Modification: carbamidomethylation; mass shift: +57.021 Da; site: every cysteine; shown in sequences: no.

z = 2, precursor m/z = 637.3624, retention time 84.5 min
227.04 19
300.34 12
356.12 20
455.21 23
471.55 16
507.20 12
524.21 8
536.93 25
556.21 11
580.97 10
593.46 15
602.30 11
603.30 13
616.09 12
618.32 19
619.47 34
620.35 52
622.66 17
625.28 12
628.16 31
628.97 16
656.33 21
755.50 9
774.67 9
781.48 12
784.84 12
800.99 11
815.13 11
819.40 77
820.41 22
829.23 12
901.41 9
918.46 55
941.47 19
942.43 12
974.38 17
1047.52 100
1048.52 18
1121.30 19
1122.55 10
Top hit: LLEVYDQLFK[+6.0201] [near certain]
Formula: C55[13C]6H94N12O17; Theoretical neutral mass: 1272.7061 Da; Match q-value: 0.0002; Protein match: Nuclear pore complex protein Nup155 (Nup155, Q99P88); Species: Mus musculus
Labelled peaks: [(227.04, "b2"), (356.12, "b3"), (455.21, "b4"), (524.21, "y8++ or y4-NH3"), (580.97, "y9++"), (618.32, "b5"), (628.16, "prec-H2O++"), (656.33, "y5"), (819.40, "y6"), (820.41, "y6 iso1"), (901.41, "y7-NH3"), (918.46, "y7"), (974.38, "b8"), (1047.52, "y8"), (1048.52, "y8 iso1")]

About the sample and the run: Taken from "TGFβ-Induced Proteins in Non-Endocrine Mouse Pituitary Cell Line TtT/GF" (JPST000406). Organism of origin: Mus musculus. Sample details: strain: TtT/GF; material: cultured cells; silac mix: vehicle (light) and SB431542 TGFβ receptor I inhibitor (heavy); fraction: fraction 4. Proteins were subjected to digestion with trypsin. Acquired on LTQ Orbitrap. MS2 resolution: low (0.5 m/z tolerance).